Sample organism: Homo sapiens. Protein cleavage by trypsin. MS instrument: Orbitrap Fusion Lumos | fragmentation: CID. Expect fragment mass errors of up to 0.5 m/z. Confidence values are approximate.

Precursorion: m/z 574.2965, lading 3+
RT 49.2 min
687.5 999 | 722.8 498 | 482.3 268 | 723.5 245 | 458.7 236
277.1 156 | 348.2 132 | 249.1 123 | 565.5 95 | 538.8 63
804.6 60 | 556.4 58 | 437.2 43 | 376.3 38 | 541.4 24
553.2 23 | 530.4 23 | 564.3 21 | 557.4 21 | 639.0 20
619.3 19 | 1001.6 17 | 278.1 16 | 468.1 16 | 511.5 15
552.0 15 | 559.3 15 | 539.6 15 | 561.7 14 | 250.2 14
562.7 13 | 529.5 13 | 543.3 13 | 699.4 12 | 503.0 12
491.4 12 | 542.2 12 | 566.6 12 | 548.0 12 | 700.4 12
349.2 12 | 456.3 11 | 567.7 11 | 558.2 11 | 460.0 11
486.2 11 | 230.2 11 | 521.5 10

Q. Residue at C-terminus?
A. Lysine, i.e. K.

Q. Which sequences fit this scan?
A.
  IYAPEAPYTSHDK[TMT6plex] (0.99)

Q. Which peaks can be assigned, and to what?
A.
a2 249.1
b2 277.1
b3 348.2
y1 376.3
y10^3+ 458.7
y11^3+ 482.3
b5-H2O 556.4
b5-H2O iso1 557.4
y8-H2O^2+ 565.5
y9^2+ 639.0
y10^2+ 687.5
y11^2+ 722.8
y12^2+ 804.6